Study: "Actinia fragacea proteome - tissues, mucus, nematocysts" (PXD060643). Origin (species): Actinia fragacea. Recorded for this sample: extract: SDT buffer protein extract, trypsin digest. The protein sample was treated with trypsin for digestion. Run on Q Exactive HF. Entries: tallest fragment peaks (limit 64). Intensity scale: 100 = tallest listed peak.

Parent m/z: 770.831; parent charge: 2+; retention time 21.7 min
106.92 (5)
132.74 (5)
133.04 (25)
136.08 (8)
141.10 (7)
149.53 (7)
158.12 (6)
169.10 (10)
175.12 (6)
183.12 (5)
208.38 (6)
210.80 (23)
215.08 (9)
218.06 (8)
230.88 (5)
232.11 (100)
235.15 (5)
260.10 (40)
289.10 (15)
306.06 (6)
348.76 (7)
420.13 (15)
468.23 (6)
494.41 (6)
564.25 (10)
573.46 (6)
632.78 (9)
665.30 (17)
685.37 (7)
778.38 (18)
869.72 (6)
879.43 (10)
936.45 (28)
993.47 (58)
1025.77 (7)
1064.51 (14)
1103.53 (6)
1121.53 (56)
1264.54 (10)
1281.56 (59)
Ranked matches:
- C[Carbamidomethyl]VC[Carbamidomethyl]GAGGTLTQC[Carbamidomethyl]TR	90%
Modified residues: carbamidomethylation on C1, carbamidomethylation on C3 and carbamidomethylation on C12
Formula: C58H101N21O22S3
Theoretical neutral mass: 1539.6592 Da
Explained intensity: 77%
Cleavages seen: 10 of 13
Observed mass: 1539.647 Da
Annotated peaks: 232.11 is a2; 1281.56 is y12; 993.47 is y9; 1121.53 is y11; 260.10 is b2; 936.45 is y8; 133.04 is a1; 778.38 is y6; 665.30 is y5; 289.10 is internal QC[Carbamidomethyl]; 420.13 is b3; 1064.51 is y10; 1264.54 is y12-NH3; 564.25 is y4; 879.43 is y7; 632.78 is y12-NH3²⁺; 218.06 is internal C[Carbamidomethyl]G; 1103.53 is y11-H2O; 175.12 is y1